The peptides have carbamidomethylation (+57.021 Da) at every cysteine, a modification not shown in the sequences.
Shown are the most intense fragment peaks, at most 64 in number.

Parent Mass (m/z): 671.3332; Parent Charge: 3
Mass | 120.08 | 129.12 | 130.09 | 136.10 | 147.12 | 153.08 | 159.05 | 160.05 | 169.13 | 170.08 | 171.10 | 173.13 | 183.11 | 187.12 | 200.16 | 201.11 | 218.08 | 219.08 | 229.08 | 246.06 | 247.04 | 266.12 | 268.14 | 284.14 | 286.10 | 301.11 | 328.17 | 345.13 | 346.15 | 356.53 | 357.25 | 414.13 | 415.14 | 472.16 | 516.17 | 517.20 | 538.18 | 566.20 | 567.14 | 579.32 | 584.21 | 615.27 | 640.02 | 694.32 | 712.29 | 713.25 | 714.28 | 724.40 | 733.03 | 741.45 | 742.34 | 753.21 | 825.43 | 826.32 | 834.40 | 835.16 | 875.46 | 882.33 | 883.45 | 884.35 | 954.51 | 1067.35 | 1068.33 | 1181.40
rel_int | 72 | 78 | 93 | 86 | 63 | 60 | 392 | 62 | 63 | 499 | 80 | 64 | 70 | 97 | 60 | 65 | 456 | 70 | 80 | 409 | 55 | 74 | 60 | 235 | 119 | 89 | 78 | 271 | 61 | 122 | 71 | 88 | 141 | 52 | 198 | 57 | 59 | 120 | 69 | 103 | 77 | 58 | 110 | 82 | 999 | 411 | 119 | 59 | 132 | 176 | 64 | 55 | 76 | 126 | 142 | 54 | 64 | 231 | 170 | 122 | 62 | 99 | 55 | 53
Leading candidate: NMVSVWNNGQGIPVTMHK (99%)
PTMs: none
Molecular formula: C87H138N26O25S2
Calculated monoisotopic mass: 2010.9768 Da
Taxon: Drosophila melanogaster
Precursor neutral mass: 2010.978 Da
Order not shown by the fragments: N1-M2, S4-V5, W6-N7, G9-Q10
Ion assignments: {"147.12": "y1", "284.14": "y2", "415.14": "y3", "516.17": "y4", "615.27": "y5", "712.29": "y6", "825.43": "y7", "882.33": "y8", "1067.35": "y10", "1181.40": "y11", "741.45": "y13²⁺", "834.40": "y15²⁺", "246.06": "b2", "345.13": "b3", "566.20": "b10²⁺", "129.12": "y1-H2O", "130.09": "y1-NH3", "694.32": "y6-H2O", "229.08": "b2-NH3", "414.13": "b4-H2O", "218.08": "a2", "356.53": "y10³⁺ or y6²⁺", "159.05": "imm W", "517.20": "y4 isotope", "713.25": "y6 isotope", "1068.33": "y10 isotope"}

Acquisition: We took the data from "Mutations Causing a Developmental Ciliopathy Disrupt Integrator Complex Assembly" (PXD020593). Species in the dataset: Drosophila melanogaster and Homo sapiens. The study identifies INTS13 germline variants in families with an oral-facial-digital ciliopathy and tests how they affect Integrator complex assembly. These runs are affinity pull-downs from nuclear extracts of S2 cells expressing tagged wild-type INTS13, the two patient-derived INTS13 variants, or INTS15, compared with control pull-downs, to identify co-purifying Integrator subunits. The enzyme used for digestion was trypsin. The peptides were measured on Orbitrap Fusion. Fragment tolerance: 0.5 m/z.